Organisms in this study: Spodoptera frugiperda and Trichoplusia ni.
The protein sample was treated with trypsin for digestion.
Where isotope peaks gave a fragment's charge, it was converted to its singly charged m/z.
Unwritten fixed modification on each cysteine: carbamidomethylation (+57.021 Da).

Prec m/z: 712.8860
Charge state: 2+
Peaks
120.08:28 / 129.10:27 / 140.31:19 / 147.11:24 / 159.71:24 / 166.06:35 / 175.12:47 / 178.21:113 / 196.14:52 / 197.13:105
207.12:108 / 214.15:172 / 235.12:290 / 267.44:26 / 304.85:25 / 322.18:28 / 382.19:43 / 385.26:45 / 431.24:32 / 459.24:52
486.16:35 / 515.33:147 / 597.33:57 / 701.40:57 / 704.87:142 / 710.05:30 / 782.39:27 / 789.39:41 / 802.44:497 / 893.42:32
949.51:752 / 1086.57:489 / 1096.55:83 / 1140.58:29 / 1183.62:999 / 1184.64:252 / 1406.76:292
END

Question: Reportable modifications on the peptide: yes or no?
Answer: No reportable modification.

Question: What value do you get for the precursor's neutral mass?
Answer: Applying (m/z − 1.00728) × 2 yields 1423.757 Da.

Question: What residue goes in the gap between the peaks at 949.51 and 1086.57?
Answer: Measured gap 137.06 versus residue mass 137.06: a match to histidine (H).

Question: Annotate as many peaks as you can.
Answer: {"175.12": "y1", "515.33": "y4", "701.40": "y6", "802.44": "y7", "949.51": "y8", "1086.57": "y9", "1183.62": "y10", "322.18": "b3-NH3", "459.24": "b4-NH3", "893.42": "b8-NH3", "214.15": "a2", "207.12": "PH-CO internal", "235.12": "PH internal", "382.19": "PHF internal", "120.08": "Imm-F"}

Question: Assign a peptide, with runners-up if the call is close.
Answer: QLPHFTADLVQR (confident, 99%)

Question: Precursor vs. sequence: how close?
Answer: Theoretical m/z 712.8859; mass error +0.2 ppm.

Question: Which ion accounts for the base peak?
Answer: The ion observed at m/z 1183.62 is y10. It represents the last 10 residues (PHFTADLVQR), charge 1+.